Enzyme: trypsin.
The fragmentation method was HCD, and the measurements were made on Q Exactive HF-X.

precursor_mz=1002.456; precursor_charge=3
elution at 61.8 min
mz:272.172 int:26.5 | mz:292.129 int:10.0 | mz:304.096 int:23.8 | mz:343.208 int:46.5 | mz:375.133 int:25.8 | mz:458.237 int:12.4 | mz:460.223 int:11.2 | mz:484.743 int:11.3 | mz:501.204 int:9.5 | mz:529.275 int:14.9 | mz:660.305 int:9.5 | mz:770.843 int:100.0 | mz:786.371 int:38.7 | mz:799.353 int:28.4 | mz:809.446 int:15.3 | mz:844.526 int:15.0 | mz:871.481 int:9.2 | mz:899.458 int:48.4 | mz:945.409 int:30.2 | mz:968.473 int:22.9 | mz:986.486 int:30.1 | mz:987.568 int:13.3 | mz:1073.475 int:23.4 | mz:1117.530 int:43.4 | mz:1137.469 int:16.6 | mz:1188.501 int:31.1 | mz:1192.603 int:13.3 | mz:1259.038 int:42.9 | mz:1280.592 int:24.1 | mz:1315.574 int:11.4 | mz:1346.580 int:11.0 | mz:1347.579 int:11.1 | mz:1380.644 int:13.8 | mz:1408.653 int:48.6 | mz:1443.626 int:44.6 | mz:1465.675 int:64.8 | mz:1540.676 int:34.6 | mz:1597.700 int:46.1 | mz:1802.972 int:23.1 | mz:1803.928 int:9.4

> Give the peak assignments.
272.172 is y2 +PR; 343.208 is y3 +A; 458.237 is y4 +D; 529.275 is y5 +A; 660.305 is y6 +M; 945.409 is y9 +GNN; 1073.475 is y10 +Q; 1188.501 is y11 +D; 1346.580 is y13 +SA; 1443.626 is y14 +P; 1540.676 is y15 +P; 770.843 is y15^2+; 1597.700 is y16 +G; 799.353 is y16^2+; 501.204 is b4; 786.371 is b7 +TLA; 899.458 is b8 +L; 986.486 is b9 +S; 1117.530 is b10 +M; 1280.592 is b11 +Y; 1408.653 is b12 +Q; 1465.675 is b13 +G; 968.473 is b9-H2O; 484.743 is b9-H2O^2+; 292.129 is YQ internal; 1347.579 is y13 isotope

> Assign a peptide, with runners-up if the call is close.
{"NRDDTLALSMYQGPPSADQGNNMADAPR": 0.99}

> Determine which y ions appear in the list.
y2, y3, y4, y5, y6, y9, y10, y11, y13, y14, y15 and y16.

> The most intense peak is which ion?
Peak at m/z 770.843, assigned y15^2+: the last 15 residues (PPSADQGNNMADAPR), charge 2+.

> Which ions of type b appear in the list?
b4, b7, b8, b9, b10, b11, b12 and b13.

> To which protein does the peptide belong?
Fmr1 neighbor protein (Fmr1nb, Q80ZA7), residues 33 to 60.